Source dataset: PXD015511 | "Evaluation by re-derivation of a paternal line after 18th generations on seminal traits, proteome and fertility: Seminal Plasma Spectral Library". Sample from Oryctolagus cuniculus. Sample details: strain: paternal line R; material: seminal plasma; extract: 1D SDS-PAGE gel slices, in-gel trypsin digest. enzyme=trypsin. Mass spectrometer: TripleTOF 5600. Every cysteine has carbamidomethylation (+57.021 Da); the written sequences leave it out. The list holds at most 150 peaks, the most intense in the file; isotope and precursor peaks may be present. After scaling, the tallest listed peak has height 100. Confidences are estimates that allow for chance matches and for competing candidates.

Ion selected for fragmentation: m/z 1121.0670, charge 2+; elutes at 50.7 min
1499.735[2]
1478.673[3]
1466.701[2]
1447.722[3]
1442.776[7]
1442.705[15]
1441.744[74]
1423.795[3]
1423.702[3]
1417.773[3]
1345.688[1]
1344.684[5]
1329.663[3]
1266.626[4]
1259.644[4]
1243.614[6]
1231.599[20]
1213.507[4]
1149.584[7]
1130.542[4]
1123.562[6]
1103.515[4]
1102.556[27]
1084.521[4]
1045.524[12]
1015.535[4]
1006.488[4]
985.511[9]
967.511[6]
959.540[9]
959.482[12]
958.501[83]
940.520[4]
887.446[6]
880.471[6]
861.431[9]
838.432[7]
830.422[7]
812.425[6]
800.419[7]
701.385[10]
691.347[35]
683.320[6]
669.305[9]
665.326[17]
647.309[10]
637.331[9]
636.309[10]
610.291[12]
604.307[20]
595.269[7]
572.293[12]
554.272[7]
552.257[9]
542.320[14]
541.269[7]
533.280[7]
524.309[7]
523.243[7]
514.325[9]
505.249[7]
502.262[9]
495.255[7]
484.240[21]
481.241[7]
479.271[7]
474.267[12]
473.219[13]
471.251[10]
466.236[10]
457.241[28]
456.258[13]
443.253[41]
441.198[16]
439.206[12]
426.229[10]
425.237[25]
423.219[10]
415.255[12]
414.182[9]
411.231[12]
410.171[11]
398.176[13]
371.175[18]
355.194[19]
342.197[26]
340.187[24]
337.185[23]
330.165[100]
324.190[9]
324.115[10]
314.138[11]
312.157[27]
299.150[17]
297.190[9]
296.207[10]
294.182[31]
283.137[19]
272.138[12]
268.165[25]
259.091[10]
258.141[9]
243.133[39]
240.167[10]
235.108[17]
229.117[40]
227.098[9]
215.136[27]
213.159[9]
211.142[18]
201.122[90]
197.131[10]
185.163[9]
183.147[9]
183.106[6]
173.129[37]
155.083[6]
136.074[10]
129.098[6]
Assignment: TVELVEEPIEGSPGLSFYFK
Match probability: 99%
Modified residues: none
Formula: C105H157N21O33
Bond coverage: 14 of 19
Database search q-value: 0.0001
From protein: Beta-mannosidase (MANBA, G1SZJ7)
Location: 308-327
Protein's organism: Oryctolagus cuniculus
Neutral mass: 2240.119 Da
Residues the ladder does not order: T1-V2, P13-L15, F19-K20
Fragment annotation:
imm(Y)	136.074
internal PG	155.083
a2	173.129
internal LV-CO	185.163
b2	201.122
internal PI	211.142
internal LV	213.159
internal VE	229.117
internal SF	235.108
internal EL	243.133
internal EE	259.091
internal PGL	268.165
y2	294.182
b3-H2O	312.157
b3	330.165
internal EPI	340.187
a4	415.255
b4-H2O	425.237
b4	443.253
y3	457.241
internal PIEGS	484.240
internal PGLSF	502.262
a5	514.325
b5-H2O	524.309
b5	542.320
y4	604.307
internal PGLSFY	665.326
y5	691.347
b7	800.419
y8	958.501
y9	1045.524
y10	1102.556
y11	1231.599
y12	1344.684
y12 13C	1345.688
y13-H2O	1423.702
y13	1441.744